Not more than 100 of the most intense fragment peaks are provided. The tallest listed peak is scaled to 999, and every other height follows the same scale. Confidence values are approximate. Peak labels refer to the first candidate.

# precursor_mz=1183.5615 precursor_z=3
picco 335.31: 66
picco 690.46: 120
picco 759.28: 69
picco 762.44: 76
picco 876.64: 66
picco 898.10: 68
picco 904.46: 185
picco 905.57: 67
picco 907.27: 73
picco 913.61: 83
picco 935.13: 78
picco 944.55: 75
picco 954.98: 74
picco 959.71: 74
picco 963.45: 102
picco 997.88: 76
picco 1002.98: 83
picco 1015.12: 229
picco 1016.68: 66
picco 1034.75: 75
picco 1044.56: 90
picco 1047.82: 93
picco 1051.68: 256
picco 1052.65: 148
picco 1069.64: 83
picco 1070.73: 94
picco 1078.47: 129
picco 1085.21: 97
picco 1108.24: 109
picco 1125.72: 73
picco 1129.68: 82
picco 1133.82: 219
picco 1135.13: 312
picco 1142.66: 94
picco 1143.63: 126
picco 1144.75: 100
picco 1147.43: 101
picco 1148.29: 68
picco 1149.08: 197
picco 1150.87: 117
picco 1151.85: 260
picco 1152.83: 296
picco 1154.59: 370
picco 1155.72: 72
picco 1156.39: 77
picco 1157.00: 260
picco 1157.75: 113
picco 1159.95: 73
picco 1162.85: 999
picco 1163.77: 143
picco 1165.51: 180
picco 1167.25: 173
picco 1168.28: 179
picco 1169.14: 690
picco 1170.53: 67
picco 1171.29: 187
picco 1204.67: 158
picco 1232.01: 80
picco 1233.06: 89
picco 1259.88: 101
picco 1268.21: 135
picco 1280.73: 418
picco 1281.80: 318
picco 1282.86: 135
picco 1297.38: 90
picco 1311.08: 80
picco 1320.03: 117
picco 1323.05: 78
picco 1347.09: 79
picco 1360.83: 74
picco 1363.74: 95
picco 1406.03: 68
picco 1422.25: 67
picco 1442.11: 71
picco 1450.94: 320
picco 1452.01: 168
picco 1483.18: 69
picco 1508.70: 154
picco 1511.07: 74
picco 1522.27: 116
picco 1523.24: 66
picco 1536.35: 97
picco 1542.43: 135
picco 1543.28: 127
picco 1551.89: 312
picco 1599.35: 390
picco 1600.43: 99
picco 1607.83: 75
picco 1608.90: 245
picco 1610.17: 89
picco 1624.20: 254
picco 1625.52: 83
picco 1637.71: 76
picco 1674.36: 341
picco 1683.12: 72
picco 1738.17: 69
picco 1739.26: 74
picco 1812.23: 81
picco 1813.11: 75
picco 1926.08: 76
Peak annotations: 335.31 y2, 913.61 y7, 1143.63 y9, 1280.73 y10, 1608.90 y14, 1738.17 y15, 935.13 y16++, 1926.08 y17, 963.45 y17++, 690.46 b5, 904.46 b7, 1051.68 b8, 1363.74 b11, 1511.07 b12, 1078.47 b19++, 1268.21 b22++, 1607.83 b28++, 1125.72 y9-H2O, 1069.64 b19-H2O++, 1542.43 b27-H2O++, 1135.13 b20++ or b29+++, 1450.94 y12 or b25++, 905.57 b7 13C, 1052.65 b8 13C, 1144.75 y9 13C, 1281.80 y10 13C, 1739.26 y15 13C
Assignment: FRC(+57.02)PETLFQPSFIGMESAGIHETTYNSIM(+57.02)K
Estimated confidence: 0.45
Close rivals: FRC(+57.02)PETLFQPSFIGMESAGIHETTYNSIMK(+57.02) 0.15; FRC(+57.02)PETLFQPSFIGMESAGIH(+57.02)ETTYNSIMK 0.05; other 0.35

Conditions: This one is from Mus musculus. Proteolytic enzyme: trypsin. Precursors were fragmented using CID; instrument: LTQ Orbitrap Elite. Fragment m/z values are accurate only to about 0.5.